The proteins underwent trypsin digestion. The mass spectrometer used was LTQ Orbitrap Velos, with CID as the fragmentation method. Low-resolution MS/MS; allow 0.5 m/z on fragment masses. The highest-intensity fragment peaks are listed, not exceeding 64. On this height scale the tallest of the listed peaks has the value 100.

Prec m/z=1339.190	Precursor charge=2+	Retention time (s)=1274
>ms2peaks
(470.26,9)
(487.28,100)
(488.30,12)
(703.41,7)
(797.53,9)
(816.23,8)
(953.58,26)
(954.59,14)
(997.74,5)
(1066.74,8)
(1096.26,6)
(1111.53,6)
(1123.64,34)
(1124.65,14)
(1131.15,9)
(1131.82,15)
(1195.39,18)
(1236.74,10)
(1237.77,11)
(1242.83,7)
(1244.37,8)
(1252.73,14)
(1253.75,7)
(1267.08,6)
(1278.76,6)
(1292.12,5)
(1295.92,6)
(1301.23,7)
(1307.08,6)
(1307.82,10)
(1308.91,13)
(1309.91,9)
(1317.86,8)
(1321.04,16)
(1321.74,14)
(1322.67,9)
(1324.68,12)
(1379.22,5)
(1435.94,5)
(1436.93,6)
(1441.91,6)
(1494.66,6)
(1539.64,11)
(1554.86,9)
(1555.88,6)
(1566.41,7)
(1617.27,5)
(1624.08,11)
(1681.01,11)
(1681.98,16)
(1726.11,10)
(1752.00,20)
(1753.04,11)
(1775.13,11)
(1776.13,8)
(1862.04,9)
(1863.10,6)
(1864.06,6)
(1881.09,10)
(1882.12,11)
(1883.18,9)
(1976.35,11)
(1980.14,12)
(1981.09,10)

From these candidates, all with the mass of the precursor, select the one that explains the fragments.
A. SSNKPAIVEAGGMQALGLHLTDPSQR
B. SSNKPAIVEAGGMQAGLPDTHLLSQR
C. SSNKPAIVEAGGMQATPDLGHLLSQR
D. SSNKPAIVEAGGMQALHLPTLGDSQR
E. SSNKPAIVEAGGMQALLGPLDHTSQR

A

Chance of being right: 99%
Annotation: y4 = 487.28 | y6 = 703.41 | y8 = 953.58 | y9 = 1066.74 | y10 = 1123.64 | y11 = 1236.74 | y12 = 1307.82 | y13 = 1435.94 | y15 = 1624.08 | y16 = 1681.01 | y17 = 1752.00 | y18 = 1881.09 | y19 = 1980.14 | y22++ = 1131.15 | y23++ = 1195.39 | y25++ = 1295.92 | b8 = 797.53 | b10 = 997.74 | b12 = 1111.53 | b13 = 1242.83 | b15 = 1441.91 | b16 = 1554.86 | b19 = 1862.04 | b22++ = 1096.26 | y4-NH3 = 470.26 | y4 isotope = 488.30 | y8 isotope = 954.59 | y10 isotope = 1124.65 | y13 isotope = 1436.93 | b16 isotope = 1555.88 | y17 isotope = 1753.04 | y18 isotope = 1882.12 | y19 isotope = 1981.09